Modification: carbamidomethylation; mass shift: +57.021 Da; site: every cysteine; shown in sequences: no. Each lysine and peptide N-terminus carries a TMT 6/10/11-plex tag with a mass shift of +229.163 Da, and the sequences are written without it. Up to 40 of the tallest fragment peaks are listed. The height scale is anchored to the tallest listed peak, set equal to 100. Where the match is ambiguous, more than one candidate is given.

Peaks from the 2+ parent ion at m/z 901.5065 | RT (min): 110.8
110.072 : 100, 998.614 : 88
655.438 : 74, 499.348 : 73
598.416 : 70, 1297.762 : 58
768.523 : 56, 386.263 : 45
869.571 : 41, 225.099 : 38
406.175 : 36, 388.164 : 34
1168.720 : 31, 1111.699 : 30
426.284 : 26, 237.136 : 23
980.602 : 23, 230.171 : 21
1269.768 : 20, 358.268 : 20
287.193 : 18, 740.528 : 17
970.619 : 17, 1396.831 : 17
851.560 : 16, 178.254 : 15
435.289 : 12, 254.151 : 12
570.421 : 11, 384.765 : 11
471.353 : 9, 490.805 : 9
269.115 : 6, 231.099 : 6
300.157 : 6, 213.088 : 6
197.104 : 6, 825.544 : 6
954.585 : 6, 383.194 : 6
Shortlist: {"GVLVGLTEIGEVHSY": 0.99}
Modifications: only the fixed ones
Chemical formula: C79[13C]4H133N18[15N]O25
Monoisotopic mass: 1800.9825 Da
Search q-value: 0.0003
From protein: Citrate synthase (Dhaf_0903, B8FY79)
Protein's organism: Desulfitobacterium hafniense
Observed mass: 1800.998 Da
Order not shown by the fragments: S14-Y15
Labelled peaks: y2 = 269.115 | y3 = 406.175 | b1 = 287.193 | b2 = 386.263 | b3 = 499.348 | b4 = 598.416 | b5 = 655.438 | b6 = 768.523 | b7 = 869.571 | b8 = 998.614 | b9 = 1111.699 | b10 = 1168.720 | b11 = 1297.762 | b12 = 1396.831 | y3-18 = 388.164 | b7-18 = 851.560 | b8-18 = 980.602 | a2 = 358.268 | a3 = 471.353 | a4 = 570.421 | a6 = 740.528 | a8 = 970.619 | a11 = 1269.768 | int. HS-28 = 197.104 | int. TE-18 = 213.088 | int. HS = 225.099 | int. TE = 231.099 | int. VH = 237.136 | int. EIG = 300.157 | imm(H) = 110.072 | tag ion = 230.171

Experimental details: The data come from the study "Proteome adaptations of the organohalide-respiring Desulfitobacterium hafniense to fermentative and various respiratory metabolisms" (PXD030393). The material is from Desulfitobacterium hafniense DCB-2. Recorded for this sample: strain: DCB-2; material: cells; extract: OFF-Gel peptide fraction; fraction: 02. enzyme=trypsin. Instrument = Orbitrap Fusion Lumos; fragmentation = HCD.